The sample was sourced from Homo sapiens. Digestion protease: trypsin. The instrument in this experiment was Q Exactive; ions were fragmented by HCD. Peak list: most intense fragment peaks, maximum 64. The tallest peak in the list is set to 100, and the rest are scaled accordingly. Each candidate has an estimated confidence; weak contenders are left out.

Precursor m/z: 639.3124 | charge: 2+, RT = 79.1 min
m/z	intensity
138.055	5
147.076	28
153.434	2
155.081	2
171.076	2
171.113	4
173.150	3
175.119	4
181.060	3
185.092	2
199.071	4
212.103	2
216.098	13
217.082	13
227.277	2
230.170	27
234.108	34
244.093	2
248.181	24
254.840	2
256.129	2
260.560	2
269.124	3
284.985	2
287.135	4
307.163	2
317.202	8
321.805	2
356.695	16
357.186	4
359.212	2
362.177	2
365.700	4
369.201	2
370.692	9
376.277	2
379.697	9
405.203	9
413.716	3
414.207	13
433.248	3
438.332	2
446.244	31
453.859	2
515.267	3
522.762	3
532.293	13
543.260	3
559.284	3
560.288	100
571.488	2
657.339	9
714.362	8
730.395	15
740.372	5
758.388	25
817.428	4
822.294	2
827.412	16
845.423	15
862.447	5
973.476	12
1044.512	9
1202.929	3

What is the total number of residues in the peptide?
A total of 10 residues.

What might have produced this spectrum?
[+229.1629]-SENPTSQASQ
Estimated confidence: 0.99

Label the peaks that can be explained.
- y1, 147.076
- internal NP, 212.103
- y2-H2O, 216.098
- y2-NH3, 217.082
- intact tag, 230.170
- y2, 234.108
- internal EN, 244.093
- y3-H2O, 287.135
- b1, 317.202
- b2, 446.244
- a3, 532.293
- b3-NH3, 543.260
- b3, 560.288
- b4, 657.339
- a5, 730.395
- b5-H2O, 740.372
- b5, 758.388
- a6, 817.428
- b6-H2O, 827.412
- b6, 845.423
- b7, 973.476
- b8, 1044.512

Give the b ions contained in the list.
b1, b2, b3, b4, b5, b6, b7 and b8.

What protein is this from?
LIM domain-binding protein 1 (LDB1, Q86U70), residues 402 to 411.

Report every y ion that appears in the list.
y1 and y2.